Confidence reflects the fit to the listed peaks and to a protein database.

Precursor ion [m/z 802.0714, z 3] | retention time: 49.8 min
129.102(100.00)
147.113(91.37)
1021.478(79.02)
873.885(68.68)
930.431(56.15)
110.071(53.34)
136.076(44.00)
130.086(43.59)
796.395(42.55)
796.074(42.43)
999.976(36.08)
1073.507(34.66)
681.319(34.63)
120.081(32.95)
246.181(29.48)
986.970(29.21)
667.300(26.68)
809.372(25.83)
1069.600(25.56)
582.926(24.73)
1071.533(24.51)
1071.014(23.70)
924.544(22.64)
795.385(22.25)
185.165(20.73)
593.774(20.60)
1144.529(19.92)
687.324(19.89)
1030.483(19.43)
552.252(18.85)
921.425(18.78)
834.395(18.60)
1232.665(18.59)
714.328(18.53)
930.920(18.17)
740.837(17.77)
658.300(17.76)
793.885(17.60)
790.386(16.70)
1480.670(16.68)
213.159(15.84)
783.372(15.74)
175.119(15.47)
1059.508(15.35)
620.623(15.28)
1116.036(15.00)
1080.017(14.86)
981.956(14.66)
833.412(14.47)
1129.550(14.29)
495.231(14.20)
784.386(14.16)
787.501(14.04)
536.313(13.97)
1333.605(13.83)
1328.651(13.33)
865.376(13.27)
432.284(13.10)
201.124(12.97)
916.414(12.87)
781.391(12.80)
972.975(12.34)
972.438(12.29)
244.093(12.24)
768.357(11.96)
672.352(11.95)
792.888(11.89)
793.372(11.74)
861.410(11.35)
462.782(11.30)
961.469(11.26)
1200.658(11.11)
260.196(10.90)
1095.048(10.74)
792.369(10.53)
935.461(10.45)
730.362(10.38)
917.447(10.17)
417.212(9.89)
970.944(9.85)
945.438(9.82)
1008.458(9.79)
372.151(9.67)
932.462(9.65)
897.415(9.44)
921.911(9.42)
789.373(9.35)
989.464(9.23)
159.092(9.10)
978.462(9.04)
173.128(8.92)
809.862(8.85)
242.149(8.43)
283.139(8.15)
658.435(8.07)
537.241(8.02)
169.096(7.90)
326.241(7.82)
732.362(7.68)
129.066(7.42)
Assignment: FTDRGHFQNTEFHELISVVK
Match confidence: high, 99%
Mods: none
Elemental formula: C109H162N30O32
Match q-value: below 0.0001
Protein: Serine hydrolase RBBP9 (Rbbp9, O88851)
Location: 160-179
Measured neutral mass: 2403.192 Da
Stretches of unproven order: F1-H6
Labelled peaks:
| m/z | ion |
|---|---|
| 110.071 | immonium H |
| 120.081 | immonium F |
| 129.102 | y1-H2O |
| 130.086 | y1-NH3 |
| 147.113 | y1 |
| 173.128 | y3^2 |
| 201.124 | internal-IS |
| 246.181 | y2 |
| 432.284 | y4 |
| 462.782 | y8^2 |
| 495.231 | b8^2 |
| 536.313 | y9^2 |
| 552.252 | b9^2 |
| 593.774 | b10-H2O^2 |
| 658.300 | b11-H2O^2 |
| 667.300 | b11^2 |
| 714.328 | b6 |
| 740.837 | b12^2 |
| 787.501 | y7 |
| 796.074 | parent-H2O^3 |
| 796.395 | parent-NH3^3 |
| 809.372 | b13^2 |
| 861.410 | b7 |
| 865.376 | b14-NH3^2 |
| 873.885 | b14^2 |
| 921.425 | b15-H2O^2 |
| 921.911 | b15-NH3^2 |
| 924.544 | y8 |
| 930.431 | b15^2 |
| 961.469 | a8 |
| 972.438 | b8-NH3 |
| 978.462 | b16-NH3^2 |
| 986.970 | b16^2 |
| 989.464 | b8 |
| 1021.478 | b17-H2O^2 |
| 1030.483 | b17^2 |
| 1071.014 | b18-H2O^2 |
| 1080.017 | b18^2 |
| 1129.550 | b19^2 |
| 1200.658 | y10 |
| 1333.605 | b11 |
| 1480.670 | b12 |

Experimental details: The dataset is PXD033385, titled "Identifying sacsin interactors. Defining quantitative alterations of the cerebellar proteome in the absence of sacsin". Organisms in this study: Homo sapiens and Mus musculus. The sample: strain: C57BL/6; material: cerebellum; genotype: Sacs knockout; extract: whole tissue lysate (8 M urea); method: Orbitrap Exploris 480. The sample was digested using trypsin. The data were collected using HCD fragmentation.